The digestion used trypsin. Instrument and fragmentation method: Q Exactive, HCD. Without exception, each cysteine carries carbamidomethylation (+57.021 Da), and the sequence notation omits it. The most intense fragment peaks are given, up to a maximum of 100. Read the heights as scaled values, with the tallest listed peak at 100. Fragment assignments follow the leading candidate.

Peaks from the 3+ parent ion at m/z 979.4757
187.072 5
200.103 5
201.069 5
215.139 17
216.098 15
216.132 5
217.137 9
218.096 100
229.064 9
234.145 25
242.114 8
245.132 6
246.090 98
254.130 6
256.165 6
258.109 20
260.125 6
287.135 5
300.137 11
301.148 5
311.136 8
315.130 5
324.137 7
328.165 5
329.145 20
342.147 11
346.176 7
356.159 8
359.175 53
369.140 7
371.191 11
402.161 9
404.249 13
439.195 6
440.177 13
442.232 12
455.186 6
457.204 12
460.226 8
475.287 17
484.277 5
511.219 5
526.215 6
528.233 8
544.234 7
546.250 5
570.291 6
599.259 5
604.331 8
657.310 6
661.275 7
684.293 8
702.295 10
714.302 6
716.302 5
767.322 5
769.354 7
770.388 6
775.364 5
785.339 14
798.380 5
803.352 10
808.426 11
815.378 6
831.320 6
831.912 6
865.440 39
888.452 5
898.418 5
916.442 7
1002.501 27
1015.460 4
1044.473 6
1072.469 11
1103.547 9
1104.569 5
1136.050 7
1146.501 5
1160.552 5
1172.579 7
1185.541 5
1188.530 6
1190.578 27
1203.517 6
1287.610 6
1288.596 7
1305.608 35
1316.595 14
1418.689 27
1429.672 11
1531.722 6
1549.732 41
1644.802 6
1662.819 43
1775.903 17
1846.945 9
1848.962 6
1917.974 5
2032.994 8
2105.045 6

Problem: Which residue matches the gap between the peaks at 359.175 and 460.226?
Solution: Observed difference: 101.051. Matching residue: threonine (T). Residue mass: 101.048.

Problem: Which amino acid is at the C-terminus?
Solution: K (lysine).

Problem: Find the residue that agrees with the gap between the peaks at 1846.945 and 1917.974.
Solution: Spacing 71.029 -> alanine (A), residue mass 71.037.

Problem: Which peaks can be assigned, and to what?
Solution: 234.145 [y(2) +SK] | 404.249 [y(4) +GI] | 475.287 [y(5) +A] | 604.331 [y(6) +E] | 808.426 [y(8) +GF] | 865.440 [y(9) +G] | 1002.501 [y(10) +H] | 1103.547 [y(11) +T] | 1190.578 [y(12) +S] | 1305.608 [y(13) +D] | 1418.689 [y(14) +I] | 1549.732 [y(15) +M] | 775.364 [y(15) 2+] | 1662.819 [y(16) +L] | 831.912 [y(16) 2+] | 1775.903 [y(17) +I] | 888.452 [y(17) 2+] | 1846.945 [y(18) +A] | 1917.974 [y(19) +A] | 2032.994 [y(20) +D] | 246.090 [b(2) +NM] | 359.175 [b(3) +I] | 460.226 [b(4) +T] | 216.132 [y(2)-H2O] | 1172.579 [y(12)-H2O] | 1531.722 [y(15)-H2O] | 1644.802 [y(16)-H2O] | 229.064 [b(2)-NH3] | 342.147 [b(3)-NH3] | 815.378 [b(8)-H2O] | 1072.469 [b(11)-H2O] | 218.096 [a(2)] | 187.072 [AD internal] | 200.103 [QA internal] | 215.139 [IT internal] | 216.098 [SQ internal] | 217.137 [MI-CO internal] | 242.114 [TGT-H2O internal] | 245.132 [MI internal] | 256.165 [AAI internal] | 258.109 [ADA internal] | 260.125 [TGT internal] | 287.135 [SQA internal] | 315.130 [QAD internal] | 329.145 [ADAA internal] | 371.191 [DAAI internal] | 402.161 [SQAD internal]

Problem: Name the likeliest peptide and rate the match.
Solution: NMITGTSQADAAILMIDSTHGGFEAGISK (confidence 0.99)

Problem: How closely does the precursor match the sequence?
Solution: We calculate m/z 979.4758, so the error is -0.1 ppm.